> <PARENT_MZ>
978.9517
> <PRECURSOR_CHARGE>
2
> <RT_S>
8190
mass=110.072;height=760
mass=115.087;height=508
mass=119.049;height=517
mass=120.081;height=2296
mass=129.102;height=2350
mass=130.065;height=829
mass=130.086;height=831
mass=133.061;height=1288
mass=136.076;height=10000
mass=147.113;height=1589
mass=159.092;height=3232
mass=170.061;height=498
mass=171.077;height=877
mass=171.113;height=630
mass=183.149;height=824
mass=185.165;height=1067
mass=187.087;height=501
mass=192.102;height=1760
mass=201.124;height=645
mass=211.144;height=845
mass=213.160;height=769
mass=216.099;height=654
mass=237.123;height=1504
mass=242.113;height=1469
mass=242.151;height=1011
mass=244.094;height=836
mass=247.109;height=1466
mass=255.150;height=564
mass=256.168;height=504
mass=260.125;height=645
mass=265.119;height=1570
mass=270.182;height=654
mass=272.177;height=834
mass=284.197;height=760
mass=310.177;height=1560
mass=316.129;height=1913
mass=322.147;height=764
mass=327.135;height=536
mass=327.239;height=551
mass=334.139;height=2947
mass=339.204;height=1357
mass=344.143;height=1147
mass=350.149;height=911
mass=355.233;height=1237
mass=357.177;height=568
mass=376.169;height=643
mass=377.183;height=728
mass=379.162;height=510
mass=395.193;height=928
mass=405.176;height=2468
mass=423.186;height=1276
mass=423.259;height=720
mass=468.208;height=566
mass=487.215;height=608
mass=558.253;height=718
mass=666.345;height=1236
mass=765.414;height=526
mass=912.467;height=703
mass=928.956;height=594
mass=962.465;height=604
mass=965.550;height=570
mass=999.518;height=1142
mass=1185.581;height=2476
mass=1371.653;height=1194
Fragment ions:
120.081  immonium F
129.102  y1-18
130.086  y1-17
136.076  immonium Y
147.113  y1
159.092  immonium W
216.099  GE[Carbamidomethyl]-28 internal
237.123  a2
242.113  TSA-18 internal
244.094  GE[Carbamidomethyl] internal
247.109  b2-18
260.125  TSA internal
265.119  b2
310.177  y2
334.139  b3-18
350.149  YW internal
357.177  GE[Carbamidomethyl]L internal
395.193  a4
405.176  b4-18
423.186  b4
423.259  y3
666.345  y5
765.414  y6
999.518  y8
1185.581  y10
1371.653  y11
Top candidate: YTSAYWGESFVGE[Carbamidomethyl]LYK
Confidence: fair, 75%
Other possibilities: another sequence or form, speculative, 25%
Precursor neutral mass: 1955.889 Da

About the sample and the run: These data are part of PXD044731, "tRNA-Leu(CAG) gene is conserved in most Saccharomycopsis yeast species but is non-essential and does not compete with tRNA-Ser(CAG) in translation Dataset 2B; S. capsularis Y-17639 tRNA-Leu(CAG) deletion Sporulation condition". The sample material stems from Saccharomycopsis capsularis. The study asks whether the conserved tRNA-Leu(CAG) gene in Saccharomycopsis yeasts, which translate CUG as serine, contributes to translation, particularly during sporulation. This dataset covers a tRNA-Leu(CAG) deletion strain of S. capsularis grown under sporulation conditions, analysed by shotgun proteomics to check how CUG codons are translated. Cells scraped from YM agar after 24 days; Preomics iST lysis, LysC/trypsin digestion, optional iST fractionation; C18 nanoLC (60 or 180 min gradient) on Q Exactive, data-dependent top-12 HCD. Recorded for this sample: strain: NRRL Y-17639; genotype: tRNA-Leu(CAG) deletion; material: cells; treatment: sporulation condition; medium: YM agar; time: 24 days at 25 °C. The peptides come from proteins digested with trypsin. The measurements used Q Exactive as the mass spectrometer and HCD for fragmentation.